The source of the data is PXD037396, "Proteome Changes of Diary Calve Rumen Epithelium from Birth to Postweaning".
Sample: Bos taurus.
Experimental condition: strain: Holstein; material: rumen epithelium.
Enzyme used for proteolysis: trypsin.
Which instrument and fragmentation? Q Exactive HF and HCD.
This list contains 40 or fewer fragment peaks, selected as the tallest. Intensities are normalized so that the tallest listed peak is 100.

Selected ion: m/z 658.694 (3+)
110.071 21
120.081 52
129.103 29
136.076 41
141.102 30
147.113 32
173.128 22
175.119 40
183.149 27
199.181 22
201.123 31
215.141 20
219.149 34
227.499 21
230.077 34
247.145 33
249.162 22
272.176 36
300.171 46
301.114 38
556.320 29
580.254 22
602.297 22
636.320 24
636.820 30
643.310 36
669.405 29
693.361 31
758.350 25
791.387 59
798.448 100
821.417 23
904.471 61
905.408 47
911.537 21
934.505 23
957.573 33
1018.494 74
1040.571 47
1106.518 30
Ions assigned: 147.113 (y1+) | 693.361 (y6+) | 821.417 (y7+) | 934.505 (y8+) | 556.320 (b5+) | 669.405 (b6+) | 798.448 (b7+) | 911.537 (b8+) | 1040.571 (b9+) | 129.103 (y1-H2O+)
Peptide call: RTLQGLEIELQSQLSMK (50%); RTIQGLEIELQSQLSMK (50%)